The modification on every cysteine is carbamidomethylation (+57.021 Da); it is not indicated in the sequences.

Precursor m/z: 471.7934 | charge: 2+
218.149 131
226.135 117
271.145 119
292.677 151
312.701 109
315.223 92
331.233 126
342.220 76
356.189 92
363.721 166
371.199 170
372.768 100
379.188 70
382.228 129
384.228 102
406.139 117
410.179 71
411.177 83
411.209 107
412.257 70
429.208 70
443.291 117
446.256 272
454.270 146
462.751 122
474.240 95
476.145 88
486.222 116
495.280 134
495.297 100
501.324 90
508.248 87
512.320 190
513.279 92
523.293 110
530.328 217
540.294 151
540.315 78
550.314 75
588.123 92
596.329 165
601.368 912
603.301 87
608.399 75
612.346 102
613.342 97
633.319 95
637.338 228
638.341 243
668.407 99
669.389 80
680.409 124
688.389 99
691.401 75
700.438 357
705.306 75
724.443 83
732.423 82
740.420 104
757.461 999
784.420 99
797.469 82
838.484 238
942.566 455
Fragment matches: 218.149 is y2; 331.233 is y3; 530.328 is y5; 601.368 is y6; 700.438 is y7; 757.461 is y8; 342.220 is b4; 612.346 is b7; 292.677 is y6-NH3 2+; 740.420 is y8-NH3; 523.293 is b6-H2O; 384.228 is internal AQAL
Peptide candidates: {"GKGVAQALAK": "99%"}
Formula: C41H75N13O12
Bonds covered: 6 of 9
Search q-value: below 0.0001
Protein: N-acetyltransferase domain-containing protein (BruAb1_1581, Q57BS8)
Residues: 52-61

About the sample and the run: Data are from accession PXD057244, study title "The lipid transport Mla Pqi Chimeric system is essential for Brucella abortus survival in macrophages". The sample material stems from Brucella abortus. The peptides come from proteins digested with trypsin. Mass spectrometer: timsTOF Pro.